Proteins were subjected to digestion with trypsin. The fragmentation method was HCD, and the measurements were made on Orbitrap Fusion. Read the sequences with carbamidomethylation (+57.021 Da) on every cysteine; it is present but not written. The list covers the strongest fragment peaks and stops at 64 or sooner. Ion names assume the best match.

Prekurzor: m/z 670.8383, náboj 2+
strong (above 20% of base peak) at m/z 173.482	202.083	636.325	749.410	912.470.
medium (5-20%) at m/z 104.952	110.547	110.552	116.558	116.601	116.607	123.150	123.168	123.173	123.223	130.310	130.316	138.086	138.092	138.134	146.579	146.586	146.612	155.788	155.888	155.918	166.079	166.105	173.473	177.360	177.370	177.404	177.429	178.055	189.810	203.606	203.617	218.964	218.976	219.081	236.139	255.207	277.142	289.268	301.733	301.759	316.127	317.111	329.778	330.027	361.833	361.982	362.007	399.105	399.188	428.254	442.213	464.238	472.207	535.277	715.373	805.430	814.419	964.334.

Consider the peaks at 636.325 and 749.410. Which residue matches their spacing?
Between the peaks lies a gap of 113.085, matching leucine or isoleucine (L/I), for which the residue mass is 113.084.

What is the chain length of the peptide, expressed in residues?
12 amino acid residues.

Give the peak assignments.
- y(4), 464.238
- y(5), 535.277
- y(6), 636.325
- y(7), 749.410
- y(8), 912.470
- b(2), 202.083
- b(3), 316.127

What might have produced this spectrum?
SNNLYITATESK (0.99)

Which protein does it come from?
Phosphate acetyltransferase (pta, Q726S7), residues 2 to 13.

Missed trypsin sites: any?
No missed sites.

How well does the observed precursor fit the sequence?
theoretical_mz=670.8383; error=+0.1 ppm.

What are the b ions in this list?
b2 and b3.